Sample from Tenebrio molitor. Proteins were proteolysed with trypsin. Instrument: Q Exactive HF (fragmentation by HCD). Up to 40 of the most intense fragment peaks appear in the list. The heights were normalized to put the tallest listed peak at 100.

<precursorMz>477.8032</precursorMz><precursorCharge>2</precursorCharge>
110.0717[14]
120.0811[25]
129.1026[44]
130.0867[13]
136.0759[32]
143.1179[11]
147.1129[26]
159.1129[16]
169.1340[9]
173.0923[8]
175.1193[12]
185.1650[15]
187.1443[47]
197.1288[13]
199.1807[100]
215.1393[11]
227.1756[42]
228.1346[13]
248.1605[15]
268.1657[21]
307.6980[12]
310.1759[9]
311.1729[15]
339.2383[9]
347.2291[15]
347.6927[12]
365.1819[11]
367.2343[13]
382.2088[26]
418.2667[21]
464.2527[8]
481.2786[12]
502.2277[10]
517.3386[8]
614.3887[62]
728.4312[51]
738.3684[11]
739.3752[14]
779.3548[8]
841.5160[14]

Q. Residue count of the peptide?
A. A total of 9 residues.

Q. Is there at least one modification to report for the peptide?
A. No, there is none to report.

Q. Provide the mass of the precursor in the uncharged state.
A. Result 953.592 Da; calc: (m/z − 1.00728) × 2.

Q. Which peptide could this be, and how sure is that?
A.
- ILNPVAVTK: 99%

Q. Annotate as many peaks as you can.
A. a2 (199.18); y6 (614.39); y7 (728.43); y1-18 (129.10); b2 (227.18); internal NPVA (382.21); y1 (147.11); internal PVA (268.17); y4 (418.27); y2 (248.16); y3 (347.23); internal NPV (311.17); y8 (841.52); y1-17 (130.09); internal PVAV (367.23); internal LN (228.13); internal PV (197.13); y6^2+ (307.70); internal PV-28 (169.13); y5 (517.34)

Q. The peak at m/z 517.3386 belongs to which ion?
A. Assignment for m/z 517.3386: y5, i.e. the last 5 residues (VAVTK), charge 1+.

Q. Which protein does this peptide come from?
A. Myosin heavy chain, muscle (GEV33_005107, A0A8J6HQ90), residues 1084 to 1092.

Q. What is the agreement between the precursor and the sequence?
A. Against the calculated m/z of 477.8028, the error is +0.9 ppm.